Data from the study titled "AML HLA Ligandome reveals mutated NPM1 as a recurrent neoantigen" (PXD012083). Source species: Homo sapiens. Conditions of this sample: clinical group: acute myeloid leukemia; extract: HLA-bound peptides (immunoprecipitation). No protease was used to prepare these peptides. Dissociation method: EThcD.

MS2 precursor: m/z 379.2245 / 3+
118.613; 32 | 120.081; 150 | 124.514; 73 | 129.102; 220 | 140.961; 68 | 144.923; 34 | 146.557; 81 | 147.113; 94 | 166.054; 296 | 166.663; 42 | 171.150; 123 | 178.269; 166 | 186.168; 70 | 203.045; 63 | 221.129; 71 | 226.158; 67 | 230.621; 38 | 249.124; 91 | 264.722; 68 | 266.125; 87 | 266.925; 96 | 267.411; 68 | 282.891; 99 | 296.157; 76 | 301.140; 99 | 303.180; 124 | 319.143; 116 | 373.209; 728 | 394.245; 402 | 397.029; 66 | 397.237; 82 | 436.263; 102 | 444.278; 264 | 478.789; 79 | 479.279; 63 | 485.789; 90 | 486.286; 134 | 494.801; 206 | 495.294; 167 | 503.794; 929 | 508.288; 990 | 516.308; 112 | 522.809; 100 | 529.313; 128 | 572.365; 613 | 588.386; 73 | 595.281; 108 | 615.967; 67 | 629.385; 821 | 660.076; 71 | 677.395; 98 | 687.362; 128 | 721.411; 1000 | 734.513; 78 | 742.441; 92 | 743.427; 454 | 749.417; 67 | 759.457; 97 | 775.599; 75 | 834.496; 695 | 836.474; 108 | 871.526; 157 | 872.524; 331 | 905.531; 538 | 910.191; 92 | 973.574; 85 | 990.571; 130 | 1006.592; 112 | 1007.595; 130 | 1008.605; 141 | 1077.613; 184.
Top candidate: FTKNGRLATK
Est. probability: 99%
Elemental formula: C50H86N16O14
Theoretical neutral mass: 1134.6509 Da
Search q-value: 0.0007
Protein match: Complex I assembly factor TMEM126B, mitochondrial (TMEM126B, Q8IUX1)
Protein positions: 161-170
Species: Homo sapiens
Neutral mass: 1134.652 Da
Residues the ladder does not order: none
Fragment annotation:
120.081: imm F
129.102: y1-H2O
147.113: y1
221.129: a2
249.124: b2
303.180: z3
394.245: c3
436.263: z8++
444.278: y8++
485.789: y9-H2O++
486.286: y9-NH3++
494.801: y9++
503.794: c9++
508.288: c4
572.365: z5
588.386: y5
629.385: z6
687.362: b6-NH3
721.411: c6
743.427: z7
759.457: y7
834.496: c7
871.526: z8
905.531: c8
1006.592: c9
1007.595: c9 iso1
1008.605: c9 iso2